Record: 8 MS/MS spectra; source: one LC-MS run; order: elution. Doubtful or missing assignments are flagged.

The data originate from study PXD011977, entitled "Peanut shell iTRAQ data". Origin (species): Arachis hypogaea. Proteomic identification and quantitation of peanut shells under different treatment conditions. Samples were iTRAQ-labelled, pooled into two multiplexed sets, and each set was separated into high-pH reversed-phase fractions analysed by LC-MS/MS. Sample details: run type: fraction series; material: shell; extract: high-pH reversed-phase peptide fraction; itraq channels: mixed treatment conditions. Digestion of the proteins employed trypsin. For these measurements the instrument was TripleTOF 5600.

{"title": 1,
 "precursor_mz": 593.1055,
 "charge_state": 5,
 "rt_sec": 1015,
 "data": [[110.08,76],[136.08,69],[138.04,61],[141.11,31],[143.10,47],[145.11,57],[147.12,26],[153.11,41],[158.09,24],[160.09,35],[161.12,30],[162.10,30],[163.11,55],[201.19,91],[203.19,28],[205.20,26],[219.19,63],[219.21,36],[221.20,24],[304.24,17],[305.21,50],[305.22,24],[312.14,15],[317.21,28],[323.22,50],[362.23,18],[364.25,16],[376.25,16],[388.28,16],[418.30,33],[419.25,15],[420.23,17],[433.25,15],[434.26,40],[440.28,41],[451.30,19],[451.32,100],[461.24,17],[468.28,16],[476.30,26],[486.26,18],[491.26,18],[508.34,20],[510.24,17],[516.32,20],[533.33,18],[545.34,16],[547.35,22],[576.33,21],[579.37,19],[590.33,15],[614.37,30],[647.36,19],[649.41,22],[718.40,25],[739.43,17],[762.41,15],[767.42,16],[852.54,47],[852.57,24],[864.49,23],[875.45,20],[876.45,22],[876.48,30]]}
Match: none found
Measured neutral mass: 2960.491 Da

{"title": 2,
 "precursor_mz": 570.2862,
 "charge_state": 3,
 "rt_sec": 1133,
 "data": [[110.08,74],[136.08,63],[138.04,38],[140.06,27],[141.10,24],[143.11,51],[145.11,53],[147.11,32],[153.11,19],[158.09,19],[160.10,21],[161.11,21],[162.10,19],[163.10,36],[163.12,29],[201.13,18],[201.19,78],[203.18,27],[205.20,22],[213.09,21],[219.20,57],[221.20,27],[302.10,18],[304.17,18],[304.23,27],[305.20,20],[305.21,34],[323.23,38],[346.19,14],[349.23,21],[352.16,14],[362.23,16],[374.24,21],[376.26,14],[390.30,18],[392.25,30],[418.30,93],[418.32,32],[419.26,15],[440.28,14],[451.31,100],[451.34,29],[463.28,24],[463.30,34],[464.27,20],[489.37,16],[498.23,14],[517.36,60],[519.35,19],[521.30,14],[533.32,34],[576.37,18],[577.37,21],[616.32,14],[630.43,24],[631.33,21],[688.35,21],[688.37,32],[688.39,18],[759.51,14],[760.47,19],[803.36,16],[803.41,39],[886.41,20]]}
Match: not identified
Measured neutral mass: 1707.837 Da

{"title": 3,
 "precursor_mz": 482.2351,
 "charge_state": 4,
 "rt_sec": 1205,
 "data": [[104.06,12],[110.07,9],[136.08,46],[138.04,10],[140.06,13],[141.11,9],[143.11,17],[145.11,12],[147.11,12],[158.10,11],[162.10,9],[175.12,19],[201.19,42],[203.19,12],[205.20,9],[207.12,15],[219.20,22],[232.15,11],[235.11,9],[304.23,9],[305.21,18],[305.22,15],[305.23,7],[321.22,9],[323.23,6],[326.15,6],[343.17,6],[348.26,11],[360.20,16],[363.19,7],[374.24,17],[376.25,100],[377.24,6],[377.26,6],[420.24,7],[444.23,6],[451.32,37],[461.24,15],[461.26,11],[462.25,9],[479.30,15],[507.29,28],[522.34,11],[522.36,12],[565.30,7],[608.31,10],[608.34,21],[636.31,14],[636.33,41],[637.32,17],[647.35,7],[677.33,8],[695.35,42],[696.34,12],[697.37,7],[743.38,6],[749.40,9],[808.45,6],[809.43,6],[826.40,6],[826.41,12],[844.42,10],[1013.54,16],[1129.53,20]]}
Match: [+42.0106]-SLSASYNHNLDGSSK[+304.2054], probability 0.45 / another sequence or form, probability 0.55
Measured neutral mass: 1924.911 Da
Fragment assignments: y1 at 451.32 | b10 at 1129.53 | imm(H) at 110.07 | cleaved tag at 305.22

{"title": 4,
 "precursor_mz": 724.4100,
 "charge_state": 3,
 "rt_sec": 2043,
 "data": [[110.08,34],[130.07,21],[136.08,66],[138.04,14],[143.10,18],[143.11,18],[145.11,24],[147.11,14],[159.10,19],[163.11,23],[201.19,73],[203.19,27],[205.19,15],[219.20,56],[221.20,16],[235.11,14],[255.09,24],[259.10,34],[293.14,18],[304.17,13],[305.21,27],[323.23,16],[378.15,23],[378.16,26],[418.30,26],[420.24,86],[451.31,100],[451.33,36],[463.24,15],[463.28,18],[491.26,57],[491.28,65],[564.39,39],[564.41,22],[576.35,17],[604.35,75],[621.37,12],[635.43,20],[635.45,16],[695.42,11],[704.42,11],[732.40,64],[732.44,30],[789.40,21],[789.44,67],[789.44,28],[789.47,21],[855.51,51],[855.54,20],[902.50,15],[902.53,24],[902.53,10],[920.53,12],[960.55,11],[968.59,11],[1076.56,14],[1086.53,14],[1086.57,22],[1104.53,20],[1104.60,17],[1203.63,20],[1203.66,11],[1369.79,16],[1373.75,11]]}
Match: not identified
Measured neutral mass: 2170.208 Da

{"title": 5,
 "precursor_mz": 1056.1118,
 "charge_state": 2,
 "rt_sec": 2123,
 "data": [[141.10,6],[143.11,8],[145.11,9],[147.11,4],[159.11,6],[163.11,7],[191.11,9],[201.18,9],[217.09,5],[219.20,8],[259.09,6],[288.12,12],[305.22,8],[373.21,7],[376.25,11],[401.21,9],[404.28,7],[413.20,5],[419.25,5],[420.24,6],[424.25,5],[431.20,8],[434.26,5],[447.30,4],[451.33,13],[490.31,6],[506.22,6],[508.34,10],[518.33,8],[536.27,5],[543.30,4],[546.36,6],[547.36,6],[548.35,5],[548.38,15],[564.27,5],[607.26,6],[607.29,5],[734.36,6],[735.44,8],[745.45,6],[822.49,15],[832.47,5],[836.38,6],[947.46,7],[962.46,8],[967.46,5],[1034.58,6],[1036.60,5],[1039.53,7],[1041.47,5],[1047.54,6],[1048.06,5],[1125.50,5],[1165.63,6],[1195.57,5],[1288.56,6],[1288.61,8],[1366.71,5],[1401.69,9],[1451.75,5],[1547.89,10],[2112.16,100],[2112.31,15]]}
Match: [+304.2054]-NVNLFWQDEIPK[+304.2054], probability 0.55 / another sequence or form, probability 0.45
Measured neutral mass: 2110.209 Da
Fragment assignments: y1 at 451.33 | y2 at 548.38 | y8 at 1366.71 | b1 at 419.25 | b2 at 518.33 | b4 at 745.45

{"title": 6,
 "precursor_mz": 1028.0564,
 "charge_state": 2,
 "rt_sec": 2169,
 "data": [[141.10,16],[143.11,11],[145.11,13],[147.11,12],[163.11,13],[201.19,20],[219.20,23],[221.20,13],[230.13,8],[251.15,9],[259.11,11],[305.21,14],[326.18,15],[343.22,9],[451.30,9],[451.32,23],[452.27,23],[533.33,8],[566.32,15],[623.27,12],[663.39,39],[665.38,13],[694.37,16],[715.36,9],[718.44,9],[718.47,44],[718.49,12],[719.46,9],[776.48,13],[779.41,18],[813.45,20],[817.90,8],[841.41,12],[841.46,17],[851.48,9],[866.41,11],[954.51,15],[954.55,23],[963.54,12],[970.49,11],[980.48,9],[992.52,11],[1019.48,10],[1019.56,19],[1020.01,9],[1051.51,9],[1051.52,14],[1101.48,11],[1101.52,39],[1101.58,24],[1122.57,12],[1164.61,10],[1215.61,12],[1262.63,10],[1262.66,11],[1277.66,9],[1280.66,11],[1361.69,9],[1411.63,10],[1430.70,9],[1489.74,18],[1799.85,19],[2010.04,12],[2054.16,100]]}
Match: [+304.2054]-FNQFLPQNFGNTPAR, probability 0.70 / another sequence or form, probability 0.30
Measured neutral mass: 2054.098 Da
Fragment assignments: y3 at 343.22 | y12 at 1361.69 | y13 at 1489.74 | b1 at 452.27 | b2 at 566.32 | b4 at 841.46 | b5 at 954.55 | y3-NH3 at 326.18

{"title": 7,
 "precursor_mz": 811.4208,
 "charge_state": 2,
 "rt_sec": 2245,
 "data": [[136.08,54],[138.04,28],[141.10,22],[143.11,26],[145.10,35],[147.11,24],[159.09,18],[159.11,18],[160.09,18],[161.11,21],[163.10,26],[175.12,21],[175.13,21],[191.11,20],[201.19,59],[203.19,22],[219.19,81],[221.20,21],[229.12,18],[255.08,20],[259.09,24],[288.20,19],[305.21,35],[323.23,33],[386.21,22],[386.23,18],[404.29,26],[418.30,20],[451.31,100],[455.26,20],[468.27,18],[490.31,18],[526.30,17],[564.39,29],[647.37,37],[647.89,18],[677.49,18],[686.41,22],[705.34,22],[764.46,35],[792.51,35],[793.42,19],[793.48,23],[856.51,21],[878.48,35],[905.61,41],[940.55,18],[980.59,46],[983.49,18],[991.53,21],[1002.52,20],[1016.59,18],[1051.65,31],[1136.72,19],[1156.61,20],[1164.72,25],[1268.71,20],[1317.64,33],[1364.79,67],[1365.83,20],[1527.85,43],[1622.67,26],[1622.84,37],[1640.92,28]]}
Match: unidentified
Measured neutral mass: 1620.827 Da

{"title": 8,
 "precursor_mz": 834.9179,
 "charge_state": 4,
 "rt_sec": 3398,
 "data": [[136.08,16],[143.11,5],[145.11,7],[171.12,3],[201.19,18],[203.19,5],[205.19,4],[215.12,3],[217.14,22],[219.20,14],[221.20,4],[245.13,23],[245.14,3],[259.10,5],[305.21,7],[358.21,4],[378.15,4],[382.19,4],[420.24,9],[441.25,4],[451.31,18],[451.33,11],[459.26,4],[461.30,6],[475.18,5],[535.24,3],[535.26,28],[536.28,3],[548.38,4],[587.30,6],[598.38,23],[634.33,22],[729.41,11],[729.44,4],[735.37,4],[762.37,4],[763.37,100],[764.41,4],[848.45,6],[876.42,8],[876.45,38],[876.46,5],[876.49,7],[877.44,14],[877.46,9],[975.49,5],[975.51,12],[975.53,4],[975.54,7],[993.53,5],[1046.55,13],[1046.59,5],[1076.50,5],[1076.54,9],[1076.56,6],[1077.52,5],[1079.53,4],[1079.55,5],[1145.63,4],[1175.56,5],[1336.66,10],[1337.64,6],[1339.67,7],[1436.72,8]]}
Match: unassigned
Measured neutral mass: 3335.642 Da